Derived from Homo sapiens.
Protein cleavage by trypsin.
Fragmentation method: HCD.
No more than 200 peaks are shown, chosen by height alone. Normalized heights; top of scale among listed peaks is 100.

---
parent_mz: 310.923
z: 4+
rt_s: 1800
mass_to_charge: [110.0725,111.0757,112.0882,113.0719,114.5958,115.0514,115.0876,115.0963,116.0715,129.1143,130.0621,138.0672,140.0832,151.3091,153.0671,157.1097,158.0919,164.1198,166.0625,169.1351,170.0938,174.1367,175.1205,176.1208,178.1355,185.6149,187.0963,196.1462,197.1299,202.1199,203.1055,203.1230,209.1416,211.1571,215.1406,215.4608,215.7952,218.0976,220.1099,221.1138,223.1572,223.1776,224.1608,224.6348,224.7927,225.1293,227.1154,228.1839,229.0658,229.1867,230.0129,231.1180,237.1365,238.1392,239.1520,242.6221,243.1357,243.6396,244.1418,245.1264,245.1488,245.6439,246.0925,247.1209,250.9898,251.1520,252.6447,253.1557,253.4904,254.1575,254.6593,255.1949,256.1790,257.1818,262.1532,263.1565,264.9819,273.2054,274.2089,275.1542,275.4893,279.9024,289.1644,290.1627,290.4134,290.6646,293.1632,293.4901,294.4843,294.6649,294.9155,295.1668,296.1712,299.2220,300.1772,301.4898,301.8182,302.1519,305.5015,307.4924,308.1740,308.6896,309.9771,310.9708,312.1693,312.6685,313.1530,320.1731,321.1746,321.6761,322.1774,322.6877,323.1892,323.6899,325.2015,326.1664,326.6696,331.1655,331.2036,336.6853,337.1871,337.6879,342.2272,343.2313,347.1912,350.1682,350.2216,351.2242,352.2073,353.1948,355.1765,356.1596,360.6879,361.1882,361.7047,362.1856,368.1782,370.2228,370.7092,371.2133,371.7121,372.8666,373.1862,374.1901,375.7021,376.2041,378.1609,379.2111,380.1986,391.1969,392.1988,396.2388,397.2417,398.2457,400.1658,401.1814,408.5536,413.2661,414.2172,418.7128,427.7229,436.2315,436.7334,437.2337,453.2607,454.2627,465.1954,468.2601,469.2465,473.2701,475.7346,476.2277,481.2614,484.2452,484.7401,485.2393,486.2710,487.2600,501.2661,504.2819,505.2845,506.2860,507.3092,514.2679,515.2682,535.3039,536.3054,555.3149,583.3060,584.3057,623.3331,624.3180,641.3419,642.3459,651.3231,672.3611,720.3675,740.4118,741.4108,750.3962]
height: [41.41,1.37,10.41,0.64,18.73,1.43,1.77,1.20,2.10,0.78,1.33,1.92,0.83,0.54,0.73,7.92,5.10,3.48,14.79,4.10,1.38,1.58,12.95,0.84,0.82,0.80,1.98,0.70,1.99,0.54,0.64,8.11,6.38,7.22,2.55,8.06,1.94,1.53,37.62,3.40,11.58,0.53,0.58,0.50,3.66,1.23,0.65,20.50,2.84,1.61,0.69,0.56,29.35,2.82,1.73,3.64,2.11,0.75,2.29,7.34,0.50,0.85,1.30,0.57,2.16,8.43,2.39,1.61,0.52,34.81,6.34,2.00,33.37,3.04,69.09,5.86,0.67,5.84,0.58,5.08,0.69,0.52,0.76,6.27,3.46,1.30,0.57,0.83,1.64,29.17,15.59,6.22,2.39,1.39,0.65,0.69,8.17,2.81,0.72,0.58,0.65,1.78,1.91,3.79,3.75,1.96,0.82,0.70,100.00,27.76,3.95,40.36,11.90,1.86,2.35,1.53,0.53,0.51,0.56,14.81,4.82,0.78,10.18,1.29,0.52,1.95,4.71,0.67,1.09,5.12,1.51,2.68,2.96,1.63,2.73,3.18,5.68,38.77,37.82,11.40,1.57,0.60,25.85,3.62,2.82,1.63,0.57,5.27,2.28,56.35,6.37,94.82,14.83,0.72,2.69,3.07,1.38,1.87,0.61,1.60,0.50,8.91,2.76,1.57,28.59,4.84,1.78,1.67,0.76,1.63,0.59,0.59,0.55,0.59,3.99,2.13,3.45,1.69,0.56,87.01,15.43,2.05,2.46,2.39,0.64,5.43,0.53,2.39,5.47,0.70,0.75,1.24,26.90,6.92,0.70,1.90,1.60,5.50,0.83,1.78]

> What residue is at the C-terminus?
Arginine, written R.

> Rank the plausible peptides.
RVNMVHIESR - very high

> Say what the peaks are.
110.0725 is immonium H | 111.0757 is immonium H iso1 | 112.0882 is immonium R-NH3 | 129.1143 is a(1) | 157.1097 is y(1)-H2O | 158.0919 is y(1)-NH3 | 175.1205 is y(1) | 185.6149 is b(3)++ | 187.0963 is y(3)-H2O++ | 203.1230 is internal MV-CO | 209.1416 is internal VH-CO | 215.1406 is internal IE-CO | 218.0976 is internal NM-CO | 223.1572 is internal HI-CO | 224.1608 is internal HI-CO iso1 | 228.1839 is a(2) | 229.1867 is a(2) iso1 | 231.1180 is internal MV | 237.1365 is internal VH | 238.1392 is internal VH iso1 | 239.1520 is b(2)-NH3 | 242.6221 is b(4)-NH3++ | 243.1357 is internal IE | 244.1418 is y(2)-H2O | 245.1264 is y(2)-NH3 | 246.0925 is internal NM | 251.1520 is internal HI | 252.6447 is y(4)++ | 256.1790 is b(2) | 257.1818 is b(2) iso1 | 262.1532 is y(2) | 263.1565 is y(2) iso1 | 321.1746 is y(5)++ | 321.6761 is y(5)++ iso1 | 322.1774 is y(5)++ iso2 | 342.2272 is a(3) | 343.2313 is a(3) iso1 | 350.2216 is internal VHI | 351.2242 is internal VHI iso1 | 353.1948 is b(3)-NH3 | 360.6879 is b(6)-NH3++ | 361.1882 is b(6)-NH3++ iso1 | 361.7047 is y(6)-H2O++ | 362.1856 is internal HIE-H2O | 368.1782 is internal MVH | 370.2228 is b(3) | 370.7092 is y(6)++ | 371.2133 is y(6)++ iso1 | 371.7121 is y(6)++ iso2 | 373.1862 is y(3)-H2O | 374.1901 is y(3)-H2O iso1 | 380.1986 is internal HIE | 391.1969 is y(3) | 392.1988 is y(3) iso1 | 436.2315 is y(7)++ | 436.7334 is y(7)++ iso1 | 437.2337 is y(7)++ iso2 | 473.2701 is a(4) | 481.2614 is b(8)-H2O++ | 484.7401 is y(8)-NH3++ | 485.2393 is y(8)-NH3++ iso1 | 486.2710 is y(4)-H2O | 487.2600 is y(4)-NH3 | 501.2661 is b(4) | 504.2819 is y(4) | 505.2845 is y(4) iso1 | 506.2860 is y(4) iso2 | 583.3060 is b(5)-NH3 | 584.3057 is b(5)-NH3 iso1 | 623.3331 is y(5)-H2O | 624.3180 is y(5)-NH3 | 641.3419 is y(5) | 642.3459 is y(5) iso1 | 720.3675 is b(6)-NH3 | 740.4118 is y(6) | 741.4108 is y(6) iso1

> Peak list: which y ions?
y1, y2, y3, y4, y5, y6 and y7.